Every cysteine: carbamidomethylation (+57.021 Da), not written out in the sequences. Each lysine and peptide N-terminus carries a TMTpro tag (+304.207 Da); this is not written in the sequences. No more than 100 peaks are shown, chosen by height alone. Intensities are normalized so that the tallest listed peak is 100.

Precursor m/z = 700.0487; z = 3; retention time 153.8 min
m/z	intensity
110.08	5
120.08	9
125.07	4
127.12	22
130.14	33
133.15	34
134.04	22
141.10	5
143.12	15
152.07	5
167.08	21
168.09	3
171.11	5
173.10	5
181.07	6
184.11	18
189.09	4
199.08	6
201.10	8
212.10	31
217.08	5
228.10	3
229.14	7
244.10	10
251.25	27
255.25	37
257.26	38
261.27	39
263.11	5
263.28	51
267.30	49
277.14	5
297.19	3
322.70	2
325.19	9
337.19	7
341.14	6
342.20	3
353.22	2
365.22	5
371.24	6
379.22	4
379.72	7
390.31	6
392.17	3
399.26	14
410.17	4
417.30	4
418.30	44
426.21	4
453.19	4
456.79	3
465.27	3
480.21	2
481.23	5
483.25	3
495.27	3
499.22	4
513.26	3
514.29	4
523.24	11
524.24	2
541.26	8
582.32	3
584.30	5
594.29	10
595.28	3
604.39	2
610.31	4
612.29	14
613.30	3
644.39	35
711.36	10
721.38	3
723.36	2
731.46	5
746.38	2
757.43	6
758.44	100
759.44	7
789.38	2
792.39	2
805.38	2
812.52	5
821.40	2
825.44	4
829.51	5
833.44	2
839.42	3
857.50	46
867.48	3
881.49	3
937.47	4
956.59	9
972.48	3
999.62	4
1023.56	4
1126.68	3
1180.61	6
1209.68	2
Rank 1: LPENVVAVPNLSEAVQD
Est. probability: 0.30
Observed mass: 2097.124 Da
Peak annotations: [(127.12, "tag reporter"), (130.14, "tag reporter"), (133.15, "tag reporter"), (244.10, "y2-H2O"), (390.31, "a1"), (418.30, "b1"), (541.26, "int(PNLSE)"), (612.29, "int(PNLSEA)"), (613.30, "int(PNLSEA) isotope"), (644.39, "b3"), (758.44, "b4"), (759.44, "b4 isotope"), (829.51, "a5"), (857.50, "b5"), (956.59, "b6"), (972.48, "y9"), (1126.68, "b8")]

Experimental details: Derived from Cricetulus griseus. The digesting enzyme was trypsin. MS used: timsTOF Pro.